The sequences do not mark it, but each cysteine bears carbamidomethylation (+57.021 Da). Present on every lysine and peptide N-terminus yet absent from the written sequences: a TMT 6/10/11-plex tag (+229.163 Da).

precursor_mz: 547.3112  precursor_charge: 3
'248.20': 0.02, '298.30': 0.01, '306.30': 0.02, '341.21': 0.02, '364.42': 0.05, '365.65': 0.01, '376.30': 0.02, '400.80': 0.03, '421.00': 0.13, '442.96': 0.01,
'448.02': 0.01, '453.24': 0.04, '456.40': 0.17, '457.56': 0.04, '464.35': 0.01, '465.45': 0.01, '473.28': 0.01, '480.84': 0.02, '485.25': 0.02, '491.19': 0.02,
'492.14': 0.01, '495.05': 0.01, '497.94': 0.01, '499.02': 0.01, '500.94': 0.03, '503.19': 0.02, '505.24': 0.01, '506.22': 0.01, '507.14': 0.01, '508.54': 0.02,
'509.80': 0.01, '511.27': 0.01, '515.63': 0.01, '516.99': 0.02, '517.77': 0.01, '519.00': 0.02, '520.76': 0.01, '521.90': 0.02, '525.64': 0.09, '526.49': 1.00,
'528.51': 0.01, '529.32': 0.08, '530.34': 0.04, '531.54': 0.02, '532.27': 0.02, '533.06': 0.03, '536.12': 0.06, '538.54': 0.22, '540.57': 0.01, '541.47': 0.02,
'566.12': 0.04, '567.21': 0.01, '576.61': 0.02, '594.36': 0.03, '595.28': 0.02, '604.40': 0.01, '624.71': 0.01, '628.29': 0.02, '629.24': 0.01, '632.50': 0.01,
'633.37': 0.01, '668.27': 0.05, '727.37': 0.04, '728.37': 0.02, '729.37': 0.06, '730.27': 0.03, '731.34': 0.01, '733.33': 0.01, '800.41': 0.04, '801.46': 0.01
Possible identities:
#1 SPTLVIAYLM[Oxidation]MR (80%)
#2 SPTLVIAYLMM[Oxidation]R (10%)
Protein's organism: Homo sapiens
Precursor neutral mass: 1638.912 Da
Ions assigned for the first candidate: 400.80 y6^2+, 421.00 b6^2+, 453.24 y3, 456.40 b7^2+, 594.36 b9^2+, 729.37 y5, 730.27 y5 isotope, 800.41 y6, 801.46 y6 isotope

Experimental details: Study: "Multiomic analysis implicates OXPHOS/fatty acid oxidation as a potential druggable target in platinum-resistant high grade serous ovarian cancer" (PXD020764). Organism: Homo sapiens. Recorded for this sample: material: cells; health: high grade serous ovarian cancer; extract: acetyl-lysine peptide enrichment (acetylome); multiplexed conditions: cell line pairs (platinum-sensitive and resistant), carboplatin 8 h, 24 h or vehicle, plus bridge channel. Peptides were produced with trypsin as the protease. The instrument was Orbitrap Fusion, and the fragmentation method was CID. MS2 resolution: low (0.5 m/z tolerance).